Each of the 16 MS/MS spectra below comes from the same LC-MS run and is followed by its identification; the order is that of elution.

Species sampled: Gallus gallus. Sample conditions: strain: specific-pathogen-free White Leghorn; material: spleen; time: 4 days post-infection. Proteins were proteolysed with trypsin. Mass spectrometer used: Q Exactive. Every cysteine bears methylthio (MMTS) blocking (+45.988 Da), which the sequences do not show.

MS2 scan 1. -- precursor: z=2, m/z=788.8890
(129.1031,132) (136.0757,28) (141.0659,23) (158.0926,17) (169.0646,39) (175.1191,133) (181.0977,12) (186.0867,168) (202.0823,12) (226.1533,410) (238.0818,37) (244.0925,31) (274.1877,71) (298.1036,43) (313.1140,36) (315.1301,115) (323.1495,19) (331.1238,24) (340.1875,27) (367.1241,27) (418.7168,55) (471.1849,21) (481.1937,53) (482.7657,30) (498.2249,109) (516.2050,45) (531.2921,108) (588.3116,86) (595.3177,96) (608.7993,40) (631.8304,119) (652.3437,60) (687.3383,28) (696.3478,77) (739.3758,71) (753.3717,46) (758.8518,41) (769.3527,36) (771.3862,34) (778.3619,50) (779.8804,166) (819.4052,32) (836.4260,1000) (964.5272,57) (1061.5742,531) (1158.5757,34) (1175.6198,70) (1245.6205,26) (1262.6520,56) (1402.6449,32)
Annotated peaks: a2 = 158.09, y1 = 175.12, b2 = 186.09, int(SN) = 202.08, int(PK) = 226.15, int(NE) = 244.09, b3-NH3 = 298.10, int(NES-H2O) = 313.11, b3 = 315.13, int(NES) = 331.12, y8++ = 418.72, y9++ = 482.77, b5 = 516.21, y10++ = 531.29, y11++ = 588.31, y5 = 595.32, y12++ = 631.83, y6 = 652.34, y13-H2O++ = 687.34, y13++ = 696.35, y7 = 739.38, y14++ = 753.37, precursor-H2O++ = 779.88, y8-NH3 = 819.41, y8 = 836.43, y9 = 964.53, y10 = 1061.57, y11 = 1175.62, y12-NH3 = 1245.62, y12 = 1262.65, b14 = 1402.64
Peptide call: ANESNPKPSGPPPER (99%)
PTMs: none
Explained intensity: 82%

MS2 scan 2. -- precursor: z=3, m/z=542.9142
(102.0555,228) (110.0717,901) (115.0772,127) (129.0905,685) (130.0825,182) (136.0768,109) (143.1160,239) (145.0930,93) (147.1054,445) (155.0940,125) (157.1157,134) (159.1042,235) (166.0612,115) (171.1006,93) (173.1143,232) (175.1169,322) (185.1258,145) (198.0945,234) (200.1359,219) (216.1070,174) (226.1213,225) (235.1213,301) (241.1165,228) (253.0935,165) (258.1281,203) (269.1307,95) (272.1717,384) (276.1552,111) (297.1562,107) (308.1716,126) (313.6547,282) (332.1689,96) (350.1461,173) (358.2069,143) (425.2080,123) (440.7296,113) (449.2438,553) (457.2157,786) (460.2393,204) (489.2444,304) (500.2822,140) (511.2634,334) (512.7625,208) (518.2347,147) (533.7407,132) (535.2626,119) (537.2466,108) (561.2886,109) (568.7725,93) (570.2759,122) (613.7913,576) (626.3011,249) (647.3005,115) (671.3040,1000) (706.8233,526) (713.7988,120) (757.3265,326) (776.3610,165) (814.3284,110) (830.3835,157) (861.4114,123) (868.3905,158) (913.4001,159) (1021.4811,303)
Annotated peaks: immonium E = 102.06, immonium H = 110.07, y4 = 460.24, precursor-NH3+++ = 537.25, y5 = 561.29, y12-H2O++ = 647.30, y13++ = 713.80, y14++ = 757.33, y8 = 830.38
Peptide call: LSDESHQGPDTPESK (90%)
PTMs: none
Explained intensity: 15%

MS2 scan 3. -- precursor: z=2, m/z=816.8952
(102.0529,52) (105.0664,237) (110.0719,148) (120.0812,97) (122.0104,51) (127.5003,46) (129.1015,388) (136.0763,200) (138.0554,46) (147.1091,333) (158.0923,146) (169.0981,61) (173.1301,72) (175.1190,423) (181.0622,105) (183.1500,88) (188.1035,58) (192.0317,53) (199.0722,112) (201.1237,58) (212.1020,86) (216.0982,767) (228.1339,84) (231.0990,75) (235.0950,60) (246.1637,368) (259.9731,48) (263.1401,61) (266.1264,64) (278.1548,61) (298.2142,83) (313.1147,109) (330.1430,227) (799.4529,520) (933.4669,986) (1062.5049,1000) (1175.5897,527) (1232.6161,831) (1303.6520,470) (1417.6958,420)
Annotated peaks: y1-NH3 = 158.09, int(SL-CO) = 173.13, y1 = 175.12, a2 = 188.10, b2-NH3 = 199.07, int(SL) = 201.12, b2 = 216.10, int(ET) = 231.10, b3-NH3 = 313.11, b3 = 330.14, y9 = 933.47, y10 = 1062.50, y11 = 1175.59, y12 = 1232.62, y13 = 1303.65, y14 = 1417.70
Peptide call: SQNAGLEGSLAETEAR (90%)
PTMs: none
Explained intensity: 65%
Protein: Keratin 18 (KRT18, A0A8V1A2T7)

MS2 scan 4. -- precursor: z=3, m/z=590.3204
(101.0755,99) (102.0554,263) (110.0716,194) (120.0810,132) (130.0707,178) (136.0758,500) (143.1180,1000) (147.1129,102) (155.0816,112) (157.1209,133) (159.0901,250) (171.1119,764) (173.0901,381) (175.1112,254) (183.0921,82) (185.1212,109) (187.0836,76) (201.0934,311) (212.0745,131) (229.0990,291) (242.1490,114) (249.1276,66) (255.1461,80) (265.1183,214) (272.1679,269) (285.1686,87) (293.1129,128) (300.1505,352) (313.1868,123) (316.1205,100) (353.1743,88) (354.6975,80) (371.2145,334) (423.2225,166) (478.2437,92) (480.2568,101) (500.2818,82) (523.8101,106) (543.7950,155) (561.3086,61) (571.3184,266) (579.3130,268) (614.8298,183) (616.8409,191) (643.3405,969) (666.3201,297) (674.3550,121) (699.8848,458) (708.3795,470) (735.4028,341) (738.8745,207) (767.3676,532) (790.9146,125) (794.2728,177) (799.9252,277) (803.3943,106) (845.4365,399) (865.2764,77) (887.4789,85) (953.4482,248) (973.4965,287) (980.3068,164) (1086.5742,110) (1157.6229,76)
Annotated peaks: immonium E = 102.06, immonium H = 110.07, a2 = 143.12, b2 = 171.11, int(LQ) = 242.15, y2-NH3 = 255.15, y2 = 272.17, int(ALQ) = 313.19, y6++ = 354.70, y7++ = 423.22, y8-H2O++ = 478.24, y4 = 500.28, y9++ = 543.80, y5 = 571.32, y10++ = 579.31, y11++ = 614.83, y12++ = 643.34, y13++ = 699.88, y6 = 708.38, y14++ = 735.40, y15-H2O++ = 790.91, y15++ = 799.93, y7 = 845.44, y8 = 973.50, y9 = 1086.57, y10 = 1157.62
Peptide call: AVEALGAALQHHAEVPR (99%)
PTMs: none
Explained intensity: 52%
Protein: Arf-GAP with coiled-coil, ANK repeat and PH domain-containing protein (ACAP1, A0A8V0XEN4)

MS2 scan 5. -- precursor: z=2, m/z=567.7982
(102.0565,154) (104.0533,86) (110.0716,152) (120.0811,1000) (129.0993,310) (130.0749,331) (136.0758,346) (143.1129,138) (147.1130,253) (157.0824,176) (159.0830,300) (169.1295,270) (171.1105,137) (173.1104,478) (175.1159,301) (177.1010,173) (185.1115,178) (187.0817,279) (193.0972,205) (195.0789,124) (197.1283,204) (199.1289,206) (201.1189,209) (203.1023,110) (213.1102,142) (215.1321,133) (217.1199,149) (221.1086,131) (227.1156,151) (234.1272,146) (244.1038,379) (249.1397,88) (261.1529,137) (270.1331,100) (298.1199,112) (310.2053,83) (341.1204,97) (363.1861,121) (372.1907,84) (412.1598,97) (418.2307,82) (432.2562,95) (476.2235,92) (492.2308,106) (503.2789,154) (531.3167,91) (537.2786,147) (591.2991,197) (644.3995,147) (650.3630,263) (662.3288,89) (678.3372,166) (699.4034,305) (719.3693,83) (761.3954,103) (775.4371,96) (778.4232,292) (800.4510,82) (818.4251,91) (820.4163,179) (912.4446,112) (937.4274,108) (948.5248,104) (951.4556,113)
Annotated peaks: immonium Y = 136.08, y1 = 175.12, y4 = 537.28, y5 = 650.36, y6-NH3 = 761.40, y6 = 778.42, y8 = 948.52
Peptide call: DAGLQLQAYR (90%)
PTMs: none
Explained intensity: 13%
Protein: Aspartate aminotransferase, mitochondrial (GOT2, P00508)

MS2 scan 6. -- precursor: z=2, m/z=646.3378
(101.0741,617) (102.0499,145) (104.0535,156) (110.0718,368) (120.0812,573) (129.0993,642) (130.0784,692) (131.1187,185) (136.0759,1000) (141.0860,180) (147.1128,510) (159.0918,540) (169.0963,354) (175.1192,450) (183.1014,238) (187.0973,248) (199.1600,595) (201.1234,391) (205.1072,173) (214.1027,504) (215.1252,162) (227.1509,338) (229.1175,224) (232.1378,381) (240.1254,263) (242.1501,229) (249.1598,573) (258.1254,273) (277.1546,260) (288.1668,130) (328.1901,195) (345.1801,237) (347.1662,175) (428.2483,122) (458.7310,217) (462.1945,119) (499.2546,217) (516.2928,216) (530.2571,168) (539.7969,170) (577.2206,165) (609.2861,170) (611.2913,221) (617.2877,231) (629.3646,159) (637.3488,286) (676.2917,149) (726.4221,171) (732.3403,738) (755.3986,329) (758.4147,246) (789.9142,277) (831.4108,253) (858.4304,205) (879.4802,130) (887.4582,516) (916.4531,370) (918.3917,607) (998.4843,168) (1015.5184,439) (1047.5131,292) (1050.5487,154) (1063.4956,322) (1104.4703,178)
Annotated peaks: immonium Y = 136.08, y1 = 175.12, a2 = 249.16, b2 = 277.15, y4 = 516.29, y6 = 758.41, y7 = 887.46, y8-NH3 = 998.48, y8 = 1015.52
Peptide call: YLQEEININR (99%)
PTMs: none
Explained intensity: 19%

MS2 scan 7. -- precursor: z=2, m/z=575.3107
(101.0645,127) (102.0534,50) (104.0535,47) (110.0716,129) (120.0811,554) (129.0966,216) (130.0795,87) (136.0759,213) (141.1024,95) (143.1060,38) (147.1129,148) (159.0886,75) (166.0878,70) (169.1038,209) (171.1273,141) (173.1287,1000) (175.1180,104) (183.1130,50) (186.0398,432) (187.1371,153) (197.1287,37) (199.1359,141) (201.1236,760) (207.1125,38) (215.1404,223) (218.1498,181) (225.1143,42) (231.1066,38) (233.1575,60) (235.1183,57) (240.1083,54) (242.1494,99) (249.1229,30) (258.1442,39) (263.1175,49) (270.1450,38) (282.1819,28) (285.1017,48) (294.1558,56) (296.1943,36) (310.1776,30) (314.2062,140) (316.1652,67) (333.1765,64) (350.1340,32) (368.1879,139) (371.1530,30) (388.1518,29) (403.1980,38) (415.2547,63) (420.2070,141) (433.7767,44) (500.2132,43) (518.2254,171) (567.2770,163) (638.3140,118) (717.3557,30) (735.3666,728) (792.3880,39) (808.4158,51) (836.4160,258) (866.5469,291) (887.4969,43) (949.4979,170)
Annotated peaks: immonium F = 120.08, y1 = 147.11, a2 = 173.13, b2-H2O = 183.11, int(LT-H2O) = 197.13, b2 = 201.12, int(LT) = 215.14, y2 = 218.15, int(TPA) = 270.15, b3-H2O = 296.19, b3 = 314.21, int(PAF) = 316.17, y3 = 333.18, int(FSD) = 350.13, y7++ = 368.19, int(PAFS) = 403.20, b4 = 415.25, y4 = 420.21, int(PAFSD) = 518.23, y5 = 567.28, y6 = 638.31, y7-H2O = 717.36, y7 = 735.37, y8 = 836.42, y9 = 949.50
Peptide call: SLLTPAFSDAK (99%)
PTMs: none
Explained intensity: 60%
Protein: Thromboxane-A synthase (TBXAS1, A0A8V0YIP2)

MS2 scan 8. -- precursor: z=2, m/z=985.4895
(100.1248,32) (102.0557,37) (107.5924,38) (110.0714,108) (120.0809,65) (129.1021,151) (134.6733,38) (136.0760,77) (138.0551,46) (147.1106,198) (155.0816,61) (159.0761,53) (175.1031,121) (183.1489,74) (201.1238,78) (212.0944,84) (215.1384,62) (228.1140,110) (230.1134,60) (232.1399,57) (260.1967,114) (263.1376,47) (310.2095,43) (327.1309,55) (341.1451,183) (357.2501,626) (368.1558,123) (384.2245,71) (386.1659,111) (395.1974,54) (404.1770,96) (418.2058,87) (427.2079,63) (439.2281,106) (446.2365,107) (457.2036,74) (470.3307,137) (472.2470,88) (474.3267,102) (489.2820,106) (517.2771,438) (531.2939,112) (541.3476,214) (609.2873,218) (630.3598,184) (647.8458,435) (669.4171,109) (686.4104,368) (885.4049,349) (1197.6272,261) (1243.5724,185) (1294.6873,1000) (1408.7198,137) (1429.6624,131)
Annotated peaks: immonium E = 102.06, y1-H2O = 129.10, y1 = 147.11, int(ASA) = 230.11, y2 = 260.20, b5-H2O = 386.17, b5 = 404.18, b6-H2O = 457.20, y4 = 474.33, int(PPAEVD) = 609.29, y12++ = 647.85, y6 = 686.41, y11 = 1197.63, y12 = 1294.69, y13 = 1408.72
Peptide call: SSASAASNPPAEVDPDTILK (90%)
PTMs: none
Explained intensity: 42%
Protein: DNA polymerase delta interacting protein 3 (POLDIP3, A0A8V0Y7E5)

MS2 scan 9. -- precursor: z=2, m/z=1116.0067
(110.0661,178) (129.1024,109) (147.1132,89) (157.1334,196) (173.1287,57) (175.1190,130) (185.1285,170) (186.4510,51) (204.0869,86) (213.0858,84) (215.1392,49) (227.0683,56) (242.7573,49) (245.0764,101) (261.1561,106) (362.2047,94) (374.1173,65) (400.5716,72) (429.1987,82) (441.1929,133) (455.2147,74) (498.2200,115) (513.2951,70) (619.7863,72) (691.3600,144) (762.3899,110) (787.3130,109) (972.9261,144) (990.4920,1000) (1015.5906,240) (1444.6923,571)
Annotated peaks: y1-H2O = 129.10, y1 = 147.11, a2 = 157.13, b2 = 185.13, int(DP) = 213.09, int(LT) = 215.14, int(ED-H2O) = 227.07, int(ED) = 245.08, y2 = 261.16, y3 = 362.20, int(EDE) = 374.12, b4 = 429.20, int(PDEI) = 455.21, y6 = 691.36, y7 = 762.39, b8 = 787.31, y9 = 990.49, y13 = 1444.69
Peptide call: AIEDEGGDPDEIPMASELTNK (90%)
PTMs: none
Explained intensity: 70%
Protein: Scaffold attachment factor B (SAFB, H9L022)

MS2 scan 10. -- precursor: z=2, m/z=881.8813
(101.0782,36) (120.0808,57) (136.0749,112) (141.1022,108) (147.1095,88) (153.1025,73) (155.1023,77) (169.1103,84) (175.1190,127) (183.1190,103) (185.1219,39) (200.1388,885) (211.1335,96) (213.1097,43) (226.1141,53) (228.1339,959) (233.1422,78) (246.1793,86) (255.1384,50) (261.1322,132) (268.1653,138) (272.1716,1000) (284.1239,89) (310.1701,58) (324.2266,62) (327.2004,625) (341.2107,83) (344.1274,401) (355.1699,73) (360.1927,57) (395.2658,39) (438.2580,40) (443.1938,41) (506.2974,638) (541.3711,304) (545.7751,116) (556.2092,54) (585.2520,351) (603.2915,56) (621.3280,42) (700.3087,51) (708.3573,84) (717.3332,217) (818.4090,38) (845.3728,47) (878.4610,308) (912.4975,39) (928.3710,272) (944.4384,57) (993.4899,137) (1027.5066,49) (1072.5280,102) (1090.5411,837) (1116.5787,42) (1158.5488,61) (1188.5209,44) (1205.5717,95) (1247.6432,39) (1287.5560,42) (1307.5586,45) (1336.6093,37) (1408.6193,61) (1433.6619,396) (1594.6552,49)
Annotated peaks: a2 = 141.10, y1 = 175.12, b3 = 226.11, y2 = 272.17, y8 = 912.50, y9 = 1027.51, y10 = 1158.55, y11 = 1307.56, y12 = 1408.62, y14 = 1594.66
Peptide call: APGETCMDNALNLDPR (90%)
PTMs: only the fixed ones
Explained intensity: 15%
Protein: ADP-ribosylhydrolase ARH1 (ADPRH, A0A8V0XTA2)

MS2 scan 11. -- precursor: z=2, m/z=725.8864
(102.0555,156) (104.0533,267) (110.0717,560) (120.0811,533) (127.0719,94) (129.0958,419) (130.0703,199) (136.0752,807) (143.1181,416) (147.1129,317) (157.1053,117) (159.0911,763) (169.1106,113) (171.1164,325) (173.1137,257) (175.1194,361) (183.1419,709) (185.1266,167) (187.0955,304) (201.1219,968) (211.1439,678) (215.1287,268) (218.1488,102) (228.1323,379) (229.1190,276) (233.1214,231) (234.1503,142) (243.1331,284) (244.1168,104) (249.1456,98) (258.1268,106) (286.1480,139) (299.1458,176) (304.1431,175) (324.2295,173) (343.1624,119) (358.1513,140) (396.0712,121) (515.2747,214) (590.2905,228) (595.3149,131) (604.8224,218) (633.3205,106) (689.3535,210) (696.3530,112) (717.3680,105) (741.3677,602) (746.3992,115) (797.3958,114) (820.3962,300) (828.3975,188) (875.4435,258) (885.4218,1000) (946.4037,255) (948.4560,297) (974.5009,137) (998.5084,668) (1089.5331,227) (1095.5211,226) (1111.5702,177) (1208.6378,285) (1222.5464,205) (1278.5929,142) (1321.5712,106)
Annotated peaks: immonium E = 102.06, immonium W = 159.09, y1 = 175.12, b2 = 243.13, int(PLL) = 324.23, y4 = 515.27, y11++ = 604.82, precursor-NH3++ = 717.37, y6 = 741.37, y7 = 828.40, y8 = 885.42, y9 = 998.51, y11 = 1208.64
Peptide call: LEPLLGSPEPWGR (99%)
PTMs: none
Explained intensity: 28%
Protein: Importin 4 (IPO4, A0A8V0XBM8)

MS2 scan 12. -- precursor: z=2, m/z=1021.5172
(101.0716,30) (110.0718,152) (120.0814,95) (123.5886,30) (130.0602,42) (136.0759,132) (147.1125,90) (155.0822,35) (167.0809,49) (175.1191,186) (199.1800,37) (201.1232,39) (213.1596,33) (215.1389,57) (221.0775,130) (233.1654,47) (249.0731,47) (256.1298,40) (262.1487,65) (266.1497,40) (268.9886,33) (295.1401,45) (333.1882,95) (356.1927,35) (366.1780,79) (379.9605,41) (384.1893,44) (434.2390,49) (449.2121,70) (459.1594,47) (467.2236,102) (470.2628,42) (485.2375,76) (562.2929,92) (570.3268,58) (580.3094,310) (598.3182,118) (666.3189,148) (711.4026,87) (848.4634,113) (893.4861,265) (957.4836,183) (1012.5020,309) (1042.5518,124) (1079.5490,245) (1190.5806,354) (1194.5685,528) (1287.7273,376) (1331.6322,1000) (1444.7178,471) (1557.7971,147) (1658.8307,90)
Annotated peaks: a2 = 101.07, immonium H = 110.07, immonium F = 120.08, int(GP) = 155.08, y1 = 175.12, int(TL) = 215.14, int(PSA) = 256.13, b4-H2O = 295.14, y3 = 333.19, a5 = 356.19, b5-H2O = 366.18, b5 = 384.19, b6-H2O = 467.22, int(PSATL) = 470.26, b6 = 485.24, y5-NH3 = 562.29, a7 = 570.33, b7-H2O = 580.31, b7 = 598.32, y13++ = 666.32, b8 = 711.40, b9 = 848.46, y9 = 893.49, y19++ = 957.48, precursor-H2O++ = 1012.50, y11 = 1079.55, y12 = 1194.57, y13 = 1331.63, y14 = 1444.72, y15 = 1557.80, y16 = 1658.83
Peptide call: AGPSATLLHDADTAAAFVSAR (99%)
PTMs: none
Explained intensity: 74%
Protein: protein disulfide-isomerase (PDIA2, A0A1D5PKM6)

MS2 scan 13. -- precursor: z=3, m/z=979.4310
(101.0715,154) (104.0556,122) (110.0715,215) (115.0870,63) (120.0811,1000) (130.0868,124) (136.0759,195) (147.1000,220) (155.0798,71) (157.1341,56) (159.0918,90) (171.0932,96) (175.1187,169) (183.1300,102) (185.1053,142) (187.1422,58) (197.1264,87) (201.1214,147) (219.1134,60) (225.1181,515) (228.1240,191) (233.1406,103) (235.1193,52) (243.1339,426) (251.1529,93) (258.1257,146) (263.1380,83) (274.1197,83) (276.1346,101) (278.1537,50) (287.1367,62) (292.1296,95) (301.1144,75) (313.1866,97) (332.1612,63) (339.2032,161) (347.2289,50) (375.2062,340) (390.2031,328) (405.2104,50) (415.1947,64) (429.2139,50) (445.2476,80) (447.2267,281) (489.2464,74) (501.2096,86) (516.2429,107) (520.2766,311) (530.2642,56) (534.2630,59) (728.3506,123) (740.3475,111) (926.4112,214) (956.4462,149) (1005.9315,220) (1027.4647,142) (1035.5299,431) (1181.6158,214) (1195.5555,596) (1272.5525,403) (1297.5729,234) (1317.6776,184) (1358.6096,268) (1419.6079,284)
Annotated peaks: immonium M = 104.06, immonium H = 110.07, immonium F = 120.08, y1-NH3 = 130.09, b2 = 243.13, int(FGS-H2O) = 274.12, y2 = 278.15, int(FGS) = 292.13, int(ADN) = 301.11, y3 = 375.21, b3 = 390.20, int(LFGS) = 405.21, b4-H2O = 429.21, b4 = 447.23, y4 = 489.25, b5-H2O = 516.24, b5 = 534.26, y6 = 740.35, b9 = 926.41, y20++ = 1005.93, y9 = 1027.46, y12 = 1272.55, y13 = 1419.61
Peptide call: [Acetyl]-SLFGSTSGFGTGGTSMFGSTTADNHNPMK (90%)
PTMs: acetylation on the N-terminus
Explained intensity: 44%

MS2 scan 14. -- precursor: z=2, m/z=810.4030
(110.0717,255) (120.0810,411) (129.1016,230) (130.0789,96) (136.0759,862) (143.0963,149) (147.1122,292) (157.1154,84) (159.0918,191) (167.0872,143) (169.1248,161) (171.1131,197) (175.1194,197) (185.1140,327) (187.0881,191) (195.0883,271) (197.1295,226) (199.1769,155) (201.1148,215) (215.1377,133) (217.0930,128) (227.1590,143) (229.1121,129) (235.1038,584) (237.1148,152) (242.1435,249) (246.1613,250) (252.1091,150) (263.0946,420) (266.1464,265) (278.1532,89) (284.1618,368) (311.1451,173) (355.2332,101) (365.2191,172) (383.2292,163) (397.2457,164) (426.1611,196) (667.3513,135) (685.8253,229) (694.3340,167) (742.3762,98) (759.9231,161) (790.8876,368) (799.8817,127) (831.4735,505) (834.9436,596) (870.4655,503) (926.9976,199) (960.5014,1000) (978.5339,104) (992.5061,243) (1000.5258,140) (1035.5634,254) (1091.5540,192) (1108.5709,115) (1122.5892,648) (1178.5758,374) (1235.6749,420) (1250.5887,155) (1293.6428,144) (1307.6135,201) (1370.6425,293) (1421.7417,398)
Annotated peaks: b2 = 171.11, y1 = 175.12, y8 = 960.50, y10 = 1178.58, y11 = 1307.61
Peptide call: VAAAESMPLLLECAR (90%)
PTMs: only the fixed ones
Explained intensity: 12%
Protein: Importin-5 (IPO5, A0A8V0XP15)

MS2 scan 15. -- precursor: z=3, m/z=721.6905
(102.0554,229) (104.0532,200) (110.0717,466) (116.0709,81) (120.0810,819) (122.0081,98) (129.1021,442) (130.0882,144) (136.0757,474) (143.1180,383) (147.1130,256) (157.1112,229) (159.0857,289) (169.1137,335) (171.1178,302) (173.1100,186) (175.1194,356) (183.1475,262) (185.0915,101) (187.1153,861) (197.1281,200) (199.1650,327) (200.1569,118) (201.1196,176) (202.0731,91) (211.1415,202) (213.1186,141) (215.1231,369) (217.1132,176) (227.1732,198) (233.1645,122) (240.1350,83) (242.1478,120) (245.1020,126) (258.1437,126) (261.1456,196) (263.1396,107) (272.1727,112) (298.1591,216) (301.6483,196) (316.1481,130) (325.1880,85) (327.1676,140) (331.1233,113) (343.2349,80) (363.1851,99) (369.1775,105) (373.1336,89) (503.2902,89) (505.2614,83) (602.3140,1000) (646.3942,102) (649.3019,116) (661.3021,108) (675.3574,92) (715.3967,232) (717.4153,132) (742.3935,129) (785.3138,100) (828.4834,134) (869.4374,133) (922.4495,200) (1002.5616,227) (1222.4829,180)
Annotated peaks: immonium E = 102.06, y1-H2O = 129.10, y1-NH3 = 130.09, y1 = 147.11, y2-H2O = 258.14, y3 = 363.19, b4-H2O = 369.18, y5 = 505.26, y6 = 602.31, y7 = 715.40, b7 = 742.39, y8 = 828.48, b11 = 1222.48
Peptide call: LEGSILETDCDILIPAASEK (90%)
PTMs: only the fixed ones
Explained intensity: 23%

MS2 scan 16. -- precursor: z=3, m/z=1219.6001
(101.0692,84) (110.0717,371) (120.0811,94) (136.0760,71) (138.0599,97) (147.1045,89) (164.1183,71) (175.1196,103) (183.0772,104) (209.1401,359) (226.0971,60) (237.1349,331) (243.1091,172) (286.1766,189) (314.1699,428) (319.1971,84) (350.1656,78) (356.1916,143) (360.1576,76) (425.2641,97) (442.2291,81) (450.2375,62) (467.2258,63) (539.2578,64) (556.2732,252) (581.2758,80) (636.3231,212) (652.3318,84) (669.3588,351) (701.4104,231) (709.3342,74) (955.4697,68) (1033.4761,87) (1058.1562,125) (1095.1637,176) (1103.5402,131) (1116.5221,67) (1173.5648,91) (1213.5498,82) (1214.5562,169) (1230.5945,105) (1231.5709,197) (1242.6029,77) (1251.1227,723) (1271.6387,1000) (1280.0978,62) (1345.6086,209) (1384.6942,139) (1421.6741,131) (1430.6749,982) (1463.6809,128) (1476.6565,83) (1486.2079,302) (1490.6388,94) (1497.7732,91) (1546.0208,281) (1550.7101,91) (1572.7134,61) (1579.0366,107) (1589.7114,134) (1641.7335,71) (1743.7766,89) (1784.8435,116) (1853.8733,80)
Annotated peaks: immonium H = 110.07, immonium F = 120.08, immonium Y = 136.08, y1 = 175.12, b2-H2O = 183.08, int(QN) = 243.11, a3 = 286.18, b3 = 314.17, int(IQN) = 356.19, int(PFD) = 360.16, y3 = 425.26, b4 = 442.23, b5 = 556.27, y11++ = 636.32, b6-NH3 = 652.33, b6 = 669.36, y5 = 701.41, y9 = 1103.54, y23-NH3++ = 1242.60, y23++ = 1251.12, y11 = 1271.64, y26-H2O++ = 1421.67, y26++ = 1430.67, y27-NH3++ = 1486.21
Peptide call: [Acetyl]-SAIQNLQPFDPFADASKGDDLLPAGTEDYIHIR (90%)
PTMs: acetylation on the N-terminus
Explained intensity: 58%
Protein: Eukaryotic translation initiation factor 1 (EIF1, P51971)